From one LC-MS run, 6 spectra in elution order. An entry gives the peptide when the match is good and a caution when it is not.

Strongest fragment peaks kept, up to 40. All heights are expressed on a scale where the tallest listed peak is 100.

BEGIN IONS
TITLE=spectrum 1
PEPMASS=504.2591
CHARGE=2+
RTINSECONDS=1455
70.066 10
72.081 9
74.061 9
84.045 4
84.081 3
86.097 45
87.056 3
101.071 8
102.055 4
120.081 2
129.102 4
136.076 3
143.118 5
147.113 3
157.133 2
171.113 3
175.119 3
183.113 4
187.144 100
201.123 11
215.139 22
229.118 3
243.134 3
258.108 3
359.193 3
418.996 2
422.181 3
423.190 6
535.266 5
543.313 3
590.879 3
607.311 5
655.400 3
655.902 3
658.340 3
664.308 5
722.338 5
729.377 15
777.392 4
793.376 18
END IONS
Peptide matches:
1. TLAN[+0.9840]ALM[+15.9949]EK (near certain)
Modified residues: deamidation on N4 and oxidation on M7; Precursor error: +3.1 ppm; Explained intensity: 72%; Bond coverage: 5 of 8; Species: Acetivibrio thermocellus
Interpreted peaks:
a(1) 74.061
immonium E-H2O 84.045
immonium K-NH3 84.081
immonium L/I 86.097
immonium E 102.055
y(1)-H2O 129.102
y(1) 147.113
a(2) 187.144
b(2) 215.139
AN[+0.9840]A internal 258.108
y(3)-CH4SO 359.193
y(3) 423.190
y(5)-CH4SO 543.313
y(5) 607.311
y(6)-CH4SO 658.340
y(6) 722.338
y(7)-CH4SO 729.377
y(7) 793.376

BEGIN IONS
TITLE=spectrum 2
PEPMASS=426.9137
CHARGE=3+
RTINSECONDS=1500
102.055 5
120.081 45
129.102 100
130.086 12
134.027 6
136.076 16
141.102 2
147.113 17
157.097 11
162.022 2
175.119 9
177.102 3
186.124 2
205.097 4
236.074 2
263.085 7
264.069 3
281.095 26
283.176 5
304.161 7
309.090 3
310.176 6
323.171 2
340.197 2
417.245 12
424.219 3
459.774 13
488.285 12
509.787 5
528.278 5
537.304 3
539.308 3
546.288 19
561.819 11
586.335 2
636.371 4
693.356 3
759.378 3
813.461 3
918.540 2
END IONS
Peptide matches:
1. GVFGPK[+57.0215]VINYK (likely)
Interpreted peaks:
immonium F 120.081
a(2) 129.102
y(1)-NH3 130.086
immonium Y 136.076
y(1) 147.113
b(2) 157.097
FG-CO internal 177.102
FG internal 205.097
PK[+57.0215] internal 283.176
y(2) 310.176
GPK[+57.0215] internal 340.197
y(3) 424.219
y(7)^2 459.774
y(8)^2 488.285
y(4) 537.304
y(9)^2 561.819
y(5) 636.371
y(7) 918.540

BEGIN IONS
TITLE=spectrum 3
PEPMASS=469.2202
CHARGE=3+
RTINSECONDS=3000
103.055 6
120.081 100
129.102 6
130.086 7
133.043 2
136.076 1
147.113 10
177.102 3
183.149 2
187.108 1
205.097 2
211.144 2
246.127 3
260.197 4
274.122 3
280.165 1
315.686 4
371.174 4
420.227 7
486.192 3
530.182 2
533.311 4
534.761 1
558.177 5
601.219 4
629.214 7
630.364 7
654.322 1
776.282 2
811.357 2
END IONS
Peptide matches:
1. FGDVDAFPLC[+57.0215]IK with an aluminium ion in place of three protons (+23.958 Da); the site is not settled (very likely)
Species: Acetivibrio thermocellus
Interpreted peaks:
immonium F 120.081
y(1)-H2O 129.102
y(1)-NH3 130.086
immonium C(cam) 133.043
y(1) 147.113
a(2) 177.102
PL-CO internal 183.149
b(2) 205.097
PL internal 211.144
LC[+57.0215]-CO internal 246.127
y(2) 260.197
LC[+57.0215] internal 274.122
y(5)^2 315.686
PLC[+57.0215] internal 371.174
y(3) 420.227
a(5) 530.182
y(4) 533.311
y(9)-H2O^2 534.761
b(5) 558.177
a(6) 601.219
b(6) 629.214
y(5) 630.364
b(7) 776.282

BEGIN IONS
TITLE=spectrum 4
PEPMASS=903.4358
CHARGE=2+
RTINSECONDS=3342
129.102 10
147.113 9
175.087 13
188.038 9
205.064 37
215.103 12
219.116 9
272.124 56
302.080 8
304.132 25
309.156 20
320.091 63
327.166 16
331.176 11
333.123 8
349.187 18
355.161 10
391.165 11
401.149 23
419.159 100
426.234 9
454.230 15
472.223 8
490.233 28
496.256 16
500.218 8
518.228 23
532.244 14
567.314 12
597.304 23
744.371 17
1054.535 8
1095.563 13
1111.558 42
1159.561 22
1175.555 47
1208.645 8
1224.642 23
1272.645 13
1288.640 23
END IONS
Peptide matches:
1. VDGM[+15.9949]VIGGAM[+31.9898]VFTFWK (long shot)
2. VDGM[+15.9949]VIGGAMVFTFW[+31.9898]K (long shot)
The peaks do not settle the modification site.
Interpreted peaks for the leading candidate:
y(1)-H2O 129.102
y(1) 147.113
b(2) 215.103
b(3) 272.124
GM[+15.9949]V internal 304.132
DGM[+15.9949] internal 320.091
b(4)-CH4SO 355.161
a(4) 391.165
b(4)-H2O 401.149
b(4) 419.159
b(5)-CH4SO 454.230
a(5) 490.233
b(5)-H2O 500.218
b(5) 518.228
b(6)-CH4SO 567.314
y(10) 1175.555
y(11) 1288.640

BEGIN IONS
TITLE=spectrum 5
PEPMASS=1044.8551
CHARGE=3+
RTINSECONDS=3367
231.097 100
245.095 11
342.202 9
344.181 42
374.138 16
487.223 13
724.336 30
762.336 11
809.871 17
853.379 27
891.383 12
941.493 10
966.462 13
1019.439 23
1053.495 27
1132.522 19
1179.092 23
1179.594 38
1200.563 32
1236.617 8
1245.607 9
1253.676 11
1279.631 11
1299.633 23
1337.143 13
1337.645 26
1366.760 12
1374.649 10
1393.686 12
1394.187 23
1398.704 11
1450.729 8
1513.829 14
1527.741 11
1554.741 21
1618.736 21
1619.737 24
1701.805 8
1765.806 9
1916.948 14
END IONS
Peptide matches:
1. TEILDSNPTEIGGFKEVVFSIEGNGAYSR via the M+3 peak (near certain)
Modified residues: none; Explained intensity: 63%; Bond coverage: 14 of 28; Species: Acetivibrio thermocellus
Interpreted peaks:
b(2) 231.097
ILD internal 342.202
b(3) 344.181
y(7) 724.336
y(8) 853.379
y(9) 966.462
y(10) 1053.495
y(22)^2 1179.092
y(22)^2+i 1179.594
y(11) 1200.563
y(24)^2 1279.631
y(12) 1299.633
y(25)^2 1337.143
y(25)^2+i 1337.645
y(26)^2 1393.686
y(26)^2+i 1394.187
y(13) 1398.704
y(14) 1527.741
y(18) 1916.948

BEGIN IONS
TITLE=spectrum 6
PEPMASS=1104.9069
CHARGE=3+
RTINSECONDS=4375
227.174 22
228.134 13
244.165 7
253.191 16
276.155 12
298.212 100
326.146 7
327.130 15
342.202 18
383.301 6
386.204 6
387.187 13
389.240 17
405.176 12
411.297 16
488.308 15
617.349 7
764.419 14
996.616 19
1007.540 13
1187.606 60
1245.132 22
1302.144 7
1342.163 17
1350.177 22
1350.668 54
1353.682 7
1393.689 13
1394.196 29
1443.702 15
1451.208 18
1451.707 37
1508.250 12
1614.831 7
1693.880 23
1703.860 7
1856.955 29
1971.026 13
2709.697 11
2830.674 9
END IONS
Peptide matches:
1. AIIINSPNN[+0.9840]PSGYIYSEETLKEIFEVLEK via the M+1 peak (likely)
2. AIIIN[+0.9840]SPNN[+0.9840]PSGYIYSEETLKEIFEVLEK (long shot)
The 1 Da shift has two readings: isotope or deamidation.
Species: Acetivibrio thermocellus
Interpreted peaks for the leading candidate:
II internal 227.174
IN internal 228.134
y(2) 276.155
b(3) 298.212
PNN[+0.9840] internal 327.130
EVL internal 342.202
a(4) 383.301
y(3) 389.240
PSGY internal 405.176
b(4) 411.297
y(4) 488.308
y(5) 617.349
y(6) 764.419
y(20)^2 1187.606
y(21)^2 1245.132
y(22)^2 1302.144
y(23)-NH3^2 1342.163
y(23)^2 1350.668
y(24)^2 1394.196
y(25)^2 1451.208
y(25)^2+i 1451.707
y(14) 1693.880
y(15) 1856.955

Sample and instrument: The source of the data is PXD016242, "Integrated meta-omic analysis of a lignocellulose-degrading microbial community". Experimental condition: organism: SEM1b microbial consortium (Ruminiclostridium thermocellum, Coprothermobacter proteolyticus, Methanothermobacter thermautotrophicus and others); material: cells from culture; medium: spruce cellulose medium; time: 23 h. Digestion enzyme: trypsin. Tandem mass spectra were obtained on Q Exactive by means of HCD fragmentation.